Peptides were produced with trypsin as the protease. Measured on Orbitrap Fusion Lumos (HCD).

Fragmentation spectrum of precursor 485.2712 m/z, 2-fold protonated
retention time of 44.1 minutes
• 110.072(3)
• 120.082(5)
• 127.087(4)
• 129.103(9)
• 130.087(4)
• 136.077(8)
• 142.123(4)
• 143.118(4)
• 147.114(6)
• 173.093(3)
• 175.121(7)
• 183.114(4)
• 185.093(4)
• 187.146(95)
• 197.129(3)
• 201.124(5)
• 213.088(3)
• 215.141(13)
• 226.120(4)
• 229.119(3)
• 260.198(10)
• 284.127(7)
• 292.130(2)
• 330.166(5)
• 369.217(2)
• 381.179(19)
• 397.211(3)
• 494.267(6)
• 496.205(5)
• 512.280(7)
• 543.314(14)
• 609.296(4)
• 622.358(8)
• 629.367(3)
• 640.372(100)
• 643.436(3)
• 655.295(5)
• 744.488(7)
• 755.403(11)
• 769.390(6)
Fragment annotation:
- y1, 147.11
- y2, 260.20
- y5, 543.31
- y6, 640.37
- y7, 755.40
- b2, 215.14
- b3, 330.17
- y1-H2O, 129.10
- y1-NH3, 130.09
- y6-H2O, 622.36
- b2-H2O, 197.13
- a2, 187.15
- int(DP-CO), 185.09
- int(ID-CO), 201.12
- int(DP), 213.09
- int(ID), 229.12
- int(PAD), 284.13
- int(DPPA), 381.18
- int(PADI), 397.21
- int(PPADI), 494.27
Match: TIDPPADIK (99%)
Formula: C43H72N10O15; Theoretical neutral mass: 968.5179 Da; Mass error: +10.3 ppm; Intensity explained: 79%; Cleavages seen: 5 of 8; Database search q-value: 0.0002; Measured neutral mass: 968.528 Da; Order not shown by the fragments: T1-I2, P5-D7